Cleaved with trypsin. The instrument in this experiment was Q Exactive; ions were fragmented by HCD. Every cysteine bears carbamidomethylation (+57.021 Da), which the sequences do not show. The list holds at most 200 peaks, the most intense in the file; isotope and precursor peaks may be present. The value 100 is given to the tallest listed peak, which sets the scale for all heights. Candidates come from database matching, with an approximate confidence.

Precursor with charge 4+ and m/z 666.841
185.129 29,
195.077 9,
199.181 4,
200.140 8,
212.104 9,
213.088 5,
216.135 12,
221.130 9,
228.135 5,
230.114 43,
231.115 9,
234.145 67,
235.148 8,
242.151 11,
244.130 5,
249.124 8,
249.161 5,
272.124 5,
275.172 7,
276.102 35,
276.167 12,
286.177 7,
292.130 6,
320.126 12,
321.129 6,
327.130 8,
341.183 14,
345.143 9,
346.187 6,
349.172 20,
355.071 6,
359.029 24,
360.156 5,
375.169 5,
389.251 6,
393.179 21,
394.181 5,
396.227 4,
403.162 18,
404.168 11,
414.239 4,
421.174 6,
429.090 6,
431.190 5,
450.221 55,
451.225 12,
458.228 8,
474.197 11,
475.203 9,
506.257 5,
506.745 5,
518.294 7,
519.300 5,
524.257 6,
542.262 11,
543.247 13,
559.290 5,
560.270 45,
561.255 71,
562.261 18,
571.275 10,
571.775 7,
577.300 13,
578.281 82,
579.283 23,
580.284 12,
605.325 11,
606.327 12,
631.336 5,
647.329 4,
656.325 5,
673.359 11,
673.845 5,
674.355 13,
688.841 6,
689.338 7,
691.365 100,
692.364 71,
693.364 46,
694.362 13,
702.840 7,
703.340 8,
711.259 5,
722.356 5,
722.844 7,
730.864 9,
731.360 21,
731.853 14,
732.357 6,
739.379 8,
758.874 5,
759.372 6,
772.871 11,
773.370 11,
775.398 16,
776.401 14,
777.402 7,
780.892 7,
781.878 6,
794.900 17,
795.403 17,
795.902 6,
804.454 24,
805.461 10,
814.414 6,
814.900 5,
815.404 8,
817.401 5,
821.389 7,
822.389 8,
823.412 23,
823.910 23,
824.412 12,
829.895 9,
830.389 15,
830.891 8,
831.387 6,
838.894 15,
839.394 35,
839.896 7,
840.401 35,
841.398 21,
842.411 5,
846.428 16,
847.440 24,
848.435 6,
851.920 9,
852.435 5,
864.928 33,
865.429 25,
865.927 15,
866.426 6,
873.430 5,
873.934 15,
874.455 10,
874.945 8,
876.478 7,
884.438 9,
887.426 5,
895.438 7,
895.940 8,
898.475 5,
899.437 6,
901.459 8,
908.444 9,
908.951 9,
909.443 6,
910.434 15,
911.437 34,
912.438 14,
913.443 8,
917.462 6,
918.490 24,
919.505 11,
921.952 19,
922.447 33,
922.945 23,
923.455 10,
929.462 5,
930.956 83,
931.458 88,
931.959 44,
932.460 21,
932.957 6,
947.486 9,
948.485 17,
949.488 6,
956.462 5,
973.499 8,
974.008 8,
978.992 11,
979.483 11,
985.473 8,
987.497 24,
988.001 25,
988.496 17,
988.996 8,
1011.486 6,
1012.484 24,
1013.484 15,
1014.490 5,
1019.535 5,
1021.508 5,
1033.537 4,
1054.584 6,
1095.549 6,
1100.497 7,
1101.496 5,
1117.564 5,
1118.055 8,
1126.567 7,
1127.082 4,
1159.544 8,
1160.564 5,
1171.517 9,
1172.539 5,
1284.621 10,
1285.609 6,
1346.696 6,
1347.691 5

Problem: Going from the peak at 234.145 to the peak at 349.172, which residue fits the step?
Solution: They sit 115.027 apart, and that matches aspartate (D) (residue mass 115.027).

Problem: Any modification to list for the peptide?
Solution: Nope.

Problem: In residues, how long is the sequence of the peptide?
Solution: 23 residues long.

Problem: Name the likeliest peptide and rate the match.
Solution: AITQYIAHRYENQGTNLLQTDSK
Probability correct: 99%

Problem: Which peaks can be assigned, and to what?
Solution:
mz,ion
691.365,y6
931.458,b16^2+i
930.956,b16^2
578.281,y5
561.255,y5-17
692.364,y6+i
234.145,y2
450.221,y4
693.364,y6+2i
560.270,b5-17
931.959,b16^2+2i
230.114,int TQ
922.447,b16-17^2
864.928,b15-18^2
185.129,b2
865.429,b15-18^2+i
988.001,b17^2+i
918.490,y8
804.454,y7
987.497,b17^2
823.910,b14^2+i
579.283,y5+i
922.945,b16-17^2+i
823.412,b14^2
932.460,b16^2+3i
393.179,int TQY
349.172,y3
921.952,b16-18^2
562.261,y5-17+i
795.403,b13^2+i
794.900,b13^2
988.496,b17^2+2i
865.927,b15-18^2+2i
873.934,b15^2
577.300,b5
694.362,y6+3i
580.284,y5+2i
824.412,b14^2+2i
451.225,y4+i
216.135,y2-18
242.151,int LQ
673.359,b6-17
978.992,b17-17^2
805.461,y7+i
730.864,b12^2
212.104,int TQ-18
231.115,int TQ+i
345.143,int QTD
988.996,b17^2+3i
458.228,int LQTD
327.130,int QTD-18
815.404,b14-17^2+i
901.459,y8-17
235.148,y2+i
200.140,int NL-28
286.177,b3
795.902,b13^2+2i
1346.696,b11
1054.584,b9
346.187,y6^2
866.426,b15-18^2+3i
292.130,int QY
722.356,b12-17^2
1347.691,b11+i
375.169,int TQY-18
1019.535,y9
394.181,int TQY+i
898.475,b8
559.290,b5-18
814.900,b14-17^2
228.135,int NL
673.845,b11^2
396.227,b4-18
414.239,b4

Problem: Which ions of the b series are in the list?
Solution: b2, b3, b4, b5, b8, b9, b11, b12, b13, b14, b15, b16 and b17.

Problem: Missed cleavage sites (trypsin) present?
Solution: Yes, 1; the enzyme did not cut after R9.